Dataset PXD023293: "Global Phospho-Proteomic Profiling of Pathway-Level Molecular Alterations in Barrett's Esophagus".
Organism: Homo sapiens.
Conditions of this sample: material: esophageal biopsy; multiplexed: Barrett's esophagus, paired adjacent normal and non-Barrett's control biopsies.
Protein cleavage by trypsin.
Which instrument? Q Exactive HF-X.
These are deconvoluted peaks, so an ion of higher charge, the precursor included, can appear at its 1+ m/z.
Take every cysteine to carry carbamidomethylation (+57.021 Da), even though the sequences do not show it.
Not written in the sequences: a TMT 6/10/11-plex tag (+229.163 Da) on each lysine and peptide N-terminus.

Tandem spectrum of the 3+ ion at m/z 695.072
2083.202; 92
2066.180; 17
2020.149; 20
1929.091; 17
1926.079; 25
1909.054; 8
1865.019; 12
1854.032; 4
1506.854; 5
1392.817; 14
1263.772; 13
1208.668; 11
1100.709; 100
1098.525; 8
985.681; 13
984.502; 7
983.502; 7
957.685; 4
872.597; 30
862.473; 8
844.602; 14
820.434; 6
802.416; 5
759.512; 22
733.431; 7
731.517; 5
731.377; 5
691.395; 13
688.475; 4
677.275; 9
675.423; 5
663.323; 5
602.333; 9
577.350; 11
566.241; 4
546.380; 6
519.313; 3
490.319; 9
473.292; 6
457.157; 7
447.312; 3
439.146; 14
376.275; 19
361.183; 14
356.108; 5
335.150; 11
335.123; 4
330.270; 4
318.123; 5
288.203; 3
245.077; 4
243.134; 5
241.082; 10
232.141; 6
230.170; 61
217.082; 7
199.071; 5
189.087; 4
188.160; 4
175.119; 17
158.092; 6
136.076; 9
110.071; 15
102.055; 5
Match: TKALIDYENSNK
Confidence: 0.99
Modified residues: only the fixed ones; Chemical formula: C84[13C]12H158N19[15N]3O28; Theoretical neutral mass: 2082.1930 Da; Share of listed intensity explained: 59%; Cleavages seen: 10 of 11; Taxon: Homo sapiens; Precursor neutral mass: 2082.194 Da
Fragment assignments: [(102.055, "Imm-E"), (136.076, "Imm-Y"), (230.170, "intact tag"), (376.275, "y1"), (473.292, "y2-NH3"), (490.319, "y2"), (577.350, "y3"), (688.475, "b2"), (691.395, "y4"), (731.517, "a3"), (759.512, "b3"), (820.434, "y5"), (844.602, "a4"), (872.597, "b4"), (957.685, "a5"), (983.502, "y6"), (984.502, "y6 iso1"), (985.681, "b5"), (1098.525, "y7"), (1100.709, "b6"), (1263.772, "b7"), (1392.817, "b8"), (1506.854, "b9"), (2083.202, "parent")]